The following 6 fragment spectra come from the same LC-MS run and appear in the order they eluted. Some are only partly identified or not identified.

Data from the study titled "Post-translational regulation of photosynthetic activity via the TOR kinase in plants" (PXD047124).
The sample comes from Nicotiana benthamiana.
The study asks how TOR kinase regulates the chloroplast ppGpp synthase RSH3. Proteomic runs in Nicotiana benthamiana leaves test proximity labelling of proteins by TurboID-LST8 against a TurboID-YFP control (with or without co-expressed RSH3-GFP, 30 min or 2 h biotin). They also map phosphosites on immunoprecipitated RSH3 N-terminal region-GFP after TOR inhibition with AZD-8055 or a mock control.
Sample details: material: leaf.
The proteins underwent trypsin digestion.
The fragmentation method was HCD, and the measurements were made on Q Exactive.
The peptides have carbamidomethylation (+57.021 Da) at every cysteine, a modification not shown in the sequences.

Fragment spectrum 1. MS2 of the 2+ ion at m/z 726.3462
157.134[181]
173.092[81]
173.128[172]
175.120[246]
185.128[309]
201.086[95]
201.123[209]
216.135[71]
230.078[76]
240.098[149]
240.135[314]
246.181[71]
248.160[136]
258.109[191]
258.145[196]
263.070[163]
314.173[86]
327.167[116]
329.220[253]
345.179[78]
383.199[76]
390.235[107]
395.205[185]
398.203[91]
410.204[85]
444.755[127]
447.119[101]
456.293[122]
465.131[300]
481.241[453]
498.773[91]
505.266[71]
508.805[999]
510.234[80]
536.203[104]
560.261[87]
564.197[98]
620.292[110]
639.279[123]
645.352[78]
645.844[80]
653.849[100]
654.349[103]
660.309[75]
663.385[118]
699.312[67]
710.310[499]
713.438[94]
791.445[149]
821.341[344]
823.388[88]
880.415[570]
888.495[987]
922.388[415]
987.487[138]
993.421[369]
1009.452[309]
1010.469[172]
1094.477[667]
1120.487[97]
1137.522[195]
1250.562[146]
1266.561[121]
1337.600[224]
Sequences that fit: {"M[Oxidation]DSDVPPPEPVPR": "likely, 70%", "other": "long shot, 30%"}
Fragment assignments:
175.120,y1
263.070,b2
444.755,y8^2+
447.119,b4-H2O
465.131,b4
536.203,a5
564.197,b5
791.445,y7
888.495,y8

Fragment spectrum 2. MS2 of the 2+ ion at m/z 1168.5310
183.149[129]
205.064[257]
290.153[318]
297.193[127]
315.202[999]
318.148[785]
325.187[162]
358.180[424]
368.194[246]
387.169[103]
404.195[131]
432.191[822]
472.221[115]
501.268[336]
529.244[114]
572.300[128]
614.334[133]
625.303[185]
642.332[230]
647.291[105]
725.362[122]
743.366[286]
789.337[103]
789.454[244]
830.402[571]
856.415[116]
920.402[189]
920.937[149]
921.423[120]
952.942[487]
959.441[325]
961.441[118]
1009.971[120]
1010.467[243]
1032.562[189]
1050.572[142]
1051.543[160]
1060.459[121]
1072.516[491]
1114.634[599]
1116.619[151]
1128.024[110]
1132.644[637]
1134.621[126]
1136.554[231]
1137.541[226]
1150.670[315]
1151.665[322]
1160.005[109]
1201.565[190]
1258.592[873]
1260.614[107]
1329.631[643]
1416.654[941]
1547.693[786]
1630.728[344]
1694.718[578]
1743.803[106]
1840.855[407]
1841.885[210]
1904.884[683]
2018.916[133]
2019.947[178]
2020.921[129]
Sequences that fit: {"M[Oxidation]GINPIM[Oxidation]MSAGELESGNAGEPAK": "very likely, 90%", "M[Oxidation]GINPIMM[Oxidation]SAGELESGNAGEPAK": "long shot, 5%"}
The doubt is over which residue is modified.
Fragment assignments (top candidate):
205.064,b2
290.153,a3
297.193,y3-H2O
315.202,y3
318.148,b3
325.187,int INP
358.180,int PIM[Oxidation]
368.194,b4-CH4SO
404.195,a4
432.191,b4
472.221,int NPIM[Oxidation]
501.268,y5
529.244,b5
572.300,y6
614.334,a6
625.303,b6-NH3
642.332,b6
647.291,int PIM[Oxidation]MSA
725.362,y8-H2O
743.366,y8
830.402,y9
920.402,b8
920.937,y19-CH4SO^2+
952.942,y19^2+
959.441,y10
1009.971,y20^2+
1010.467,y20^2+ iso1
1060.459,b10-H2O
1072.516,y11
1160.005,parent-NH3^2+
1201.565,y12
1258.592,y13
1329.631,y14
1416.654,y15
1547.693,y16
1630.728,y17-CH4SO
1694.718,y17
1904.884,y19
2018.916,y20

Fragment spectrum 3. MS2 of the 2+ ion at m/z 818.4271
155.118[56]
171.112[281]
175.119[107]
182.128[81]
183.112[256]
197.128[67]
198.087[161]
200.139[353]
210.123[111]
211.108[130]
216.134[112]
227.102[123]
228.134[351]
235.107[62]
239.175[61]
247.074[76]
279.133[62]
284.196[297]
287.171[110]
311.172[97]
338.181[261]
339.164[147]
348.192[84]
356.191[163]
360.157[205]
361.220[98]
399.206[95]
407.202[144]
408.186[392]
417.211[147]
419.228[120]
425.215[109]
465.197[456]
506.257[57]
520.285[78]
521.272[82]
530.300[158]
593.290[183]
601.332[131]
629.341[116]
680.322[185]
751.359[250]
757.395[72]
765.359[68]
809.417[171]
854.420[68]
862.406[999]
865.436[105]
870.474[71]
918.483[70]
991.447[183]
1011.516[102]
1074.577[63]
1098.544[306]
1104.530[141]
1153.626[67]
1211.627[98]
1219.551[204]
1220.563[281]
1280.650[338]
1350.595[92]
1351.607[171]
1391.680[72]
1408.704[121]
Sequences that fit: no confident match

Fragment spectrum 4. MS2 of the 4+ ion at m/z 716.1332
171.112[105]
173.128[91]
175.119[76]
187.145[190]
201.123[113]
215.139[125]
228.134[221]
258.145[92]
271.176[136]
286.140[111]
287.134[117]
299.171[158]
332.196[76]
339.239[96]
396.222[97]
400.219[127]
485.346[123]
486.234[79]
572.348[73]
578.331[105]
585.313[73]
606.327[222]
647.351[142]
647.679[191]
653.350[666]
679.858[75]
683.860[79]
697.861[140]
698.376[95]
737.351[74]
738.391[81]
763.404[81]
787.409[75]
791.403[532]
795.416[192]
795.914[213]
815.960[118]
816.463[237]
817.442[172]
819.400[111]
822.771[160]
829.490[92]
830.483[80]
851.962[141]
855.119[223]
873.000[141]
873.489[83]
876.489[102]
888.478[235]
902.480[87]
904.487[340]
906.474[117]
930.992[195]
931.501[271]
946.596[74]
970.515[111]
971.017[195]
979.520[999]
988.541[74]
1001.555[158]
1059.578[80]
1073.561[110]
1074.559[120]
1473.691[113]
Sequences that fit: {"IGGAPPPSGGLPGTLNSDEARDFGLPLKK": "very likely, 90%"}
Fragment assignments:
171.112,b2
187.145,int TL-CO
215.139,int TL
228.134,b3
271.176,a4
299.171,b4
339.239,int PLK
396.222,b5
485.346,y4
653.350,y18^3+
738.391,y13^2+
763.404,a10
791.403,b10
795.416,y14^2+
795.914,y14^2+ iso1
822.771,y24^3+
851.962,y15^2+
855.119,y25^3+
876.489,a11
902.480,y16^2+
904.487,b11
930.992,y17^2+
931.501,y17^2+ iso1
970.515,y18-H2O^2+
971.017,y18-H2O^2+ iso1
979.520,y18^2+

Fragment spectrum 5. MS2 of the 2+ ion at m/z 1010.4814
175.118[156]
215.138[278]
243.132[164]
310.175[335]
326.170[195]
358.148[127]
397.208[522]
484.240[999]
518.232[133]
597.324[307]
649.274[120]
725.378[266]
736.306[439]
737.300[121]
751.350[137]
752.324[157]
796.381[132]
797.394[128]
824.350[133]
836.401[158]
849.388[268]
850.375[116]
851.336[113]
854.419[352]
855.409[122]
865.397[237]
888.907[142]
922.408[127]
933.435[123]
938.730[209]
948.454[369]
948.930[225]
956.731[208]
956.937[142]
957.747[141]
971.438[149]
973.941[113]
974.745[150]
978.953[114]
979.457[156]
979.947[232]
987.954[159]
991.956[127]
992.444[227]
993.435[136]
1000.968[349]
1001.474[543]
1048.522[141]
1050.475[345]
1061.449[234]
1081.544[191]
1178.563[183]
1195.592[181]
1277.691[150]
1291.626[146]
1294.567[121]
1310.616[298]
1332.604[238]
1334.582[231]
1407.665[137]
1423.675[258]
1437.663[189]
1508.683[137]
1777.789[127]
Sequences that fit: unassigned

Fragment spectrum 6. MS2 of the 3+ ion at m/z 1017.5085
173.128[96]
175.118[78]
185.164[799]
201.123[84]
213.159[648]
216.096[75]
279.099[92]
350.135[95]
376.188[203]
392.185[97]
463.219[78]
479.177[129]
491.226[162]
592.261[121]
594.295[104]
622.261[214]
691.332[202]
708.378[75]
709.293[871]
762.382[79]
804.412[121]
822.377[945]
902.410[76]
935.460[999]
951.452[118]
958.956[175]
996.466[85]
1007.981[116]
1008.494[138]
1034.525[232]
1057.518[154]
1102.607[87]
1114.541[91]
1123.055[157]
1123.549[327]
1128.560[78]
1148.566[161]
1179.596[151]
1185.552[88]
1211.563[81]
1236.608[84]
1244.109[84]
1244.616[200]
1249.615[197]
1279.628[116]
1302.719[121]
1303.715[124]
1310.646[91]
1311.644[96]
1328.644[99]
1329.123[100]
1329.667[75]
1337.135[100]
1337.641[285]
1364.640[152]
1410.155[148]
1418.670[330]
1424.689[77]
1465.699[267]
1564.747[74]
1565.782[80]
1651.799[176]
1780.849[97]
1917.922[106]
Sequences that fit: no confident match
Several fragments fit a peptide of similar m/z: VLYDAEISQIHQSVTDTNVILSMDNSR [z=3] - y1 175.118, b2 213.159, y5 622.261, b6 691.332, y6 709.293, b7 804.412, y7 822.377, y8 935.460, y9 1034.525, y10 1148.566, y11 1249.615, y12 1364.640, y13 1465.699, y15 1651.799